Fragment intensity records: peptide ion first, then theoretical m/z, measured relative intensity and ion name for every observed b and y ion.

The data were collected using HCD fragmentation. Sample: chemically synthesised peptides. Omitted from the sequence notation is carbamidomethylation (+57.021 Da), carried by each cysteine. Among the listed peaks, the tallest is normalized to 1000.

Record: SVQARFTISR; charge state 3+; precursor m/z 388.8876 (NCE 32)
175.119: I = 138 "y1"
187.108: I = 57 "b2"
262.151: I = 41 "y2"
375.235: I = 37 "y3"
390.230: I = 20 "y6++"
425.748: I = 196 "y7++"
476.283: I = 42 "y4"
489.778: I = 1000 "y8++"
539.312: I = 68 "y9++"
623.351: I = 45 "y5"

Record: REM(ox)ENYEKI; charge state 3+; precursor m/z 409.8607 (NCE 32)
132.102: I = 277 "y1"
217.097: I = 354 "b3++"
260.197: I = 571 "y2"
286.151: I = 1000 "b2"
389.239: I = 207 "y3"
433.186: I = 629 "b3"
552.303: I = 202 "y4"
562.229: I = 171 "b4"
676.272: I = 238 "b5"

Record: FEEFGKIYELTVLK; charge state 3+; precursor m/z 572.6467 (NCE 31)
147.113: I = 344 "y1"
260.197: I = 372 "y2"
277.118: I = 910 "b2"
359.265: I = 119 "y3"
406.161: I = 167 "b3"
460.313: I = 205 "y4"
553.845: I = 96 "y9++"
573.397: I = 50 "y5"
582.355: I = 281 "y10++"
610.251: I = 42 "b5"
655.890: I = 500 "y11++"
702.440: I = 259 "y6"
720.411: I = 1000 "y12++"
738.346: I = 106 "b6"
784.932: I = 609 "y13++"
851.430: I = 72 "b7"
865.503: I = 503 "y7"
978.587: I = 306 "y8"
1163.703: I = 77 "y10"

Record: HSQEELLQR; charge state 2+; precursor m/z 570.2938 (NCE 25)
175.119: I = 180 "y1"
225.098: I = 1000 "b2"
303.178: I = 89 "y2"
306.125: I = 8 "b5++"
353.157: I = 96 "b3"
362.667: I = 10 "b6++"
416.262: I = 74 "y3"
419.209: I = 9 "b7++"
458.248: I = 9 "y7++"
482.199: I = 90 "b4"
501.764: I = 73 "y8++"
529.346: I = 133 "y4"
611.242: I = 85 "b5"
658.388: I = 128 "y5"
724.326: I = 57 "b6"
787.431: I = 178 "y6"
837.410: I = 56 "b7"
915.489: I = 519 "y7"
965.469: I = 53 "b8"
1002.521: I = 712 "y8"

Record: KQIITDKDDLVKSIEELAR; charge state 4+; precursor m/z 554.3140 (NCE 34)
175.119: I = 443 "y1"
246.156: I = 188 "y2"
257.161: I = 81 "b2"
359.240: I = 252 "y3"
370.245: I = 177 "b3"
473.272: I = 311 "y8++"
483.329: I = 160 "b4"
488.283: I = 457 "y4"
505.951: I = 72 "y13+++"
522.806: I = 94 "y9++"
533.310: I = 46 "b14+++"
544.293: I = 68 "y14+++"
577.976: I = 111 "y15+++"
579.348: I = 77 "y10++"
585.822: I = 94 "b10++"
615.670: I = 130 "y16+++"
617.325: I = 1000 "y5"
635.356: I = 76 "b11++"
636.862: I = 234 "y11++"
653.365: I = 117 "y17+++"
694.375: I = 423 "y12++"
699.404: I = 226 "b6"
730.409: I = 298 "y6"
742.920: I = 69 "b13++"
758.422: I = 196 "y13++"
815.936: I = 110 "y14++"
817.441: I = 899 "y7"
866.460: I = 293 "y15++"
923.002: I = 170 "y16++"
945.536: I = 316 "y8"
1044.605: I = 83 "y9"

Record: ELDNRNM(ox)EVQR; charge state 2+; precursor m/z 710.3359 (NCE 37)
175.119: I = 77 "y1"
243.134: I = 5 "b2"
303.178: I = 20 "y2"
358.161: I = 3 "b3"
402.246: I = 54 "y3"
531.289: I = 24 "y4"
531.759: I = 93 "y8++"
589.273: I = 3 "y9++"
628.305: I = 14 "b5"
645.815: I = 12 "y10++"
678.324: I = 1000 "y5"
792.367: I = 9 "y6"
889.383: I = 3 "b7"
1018.426: I = 17 "b8"
1117.494: I = 8 "b9"
1245.553: I = 4 "b10"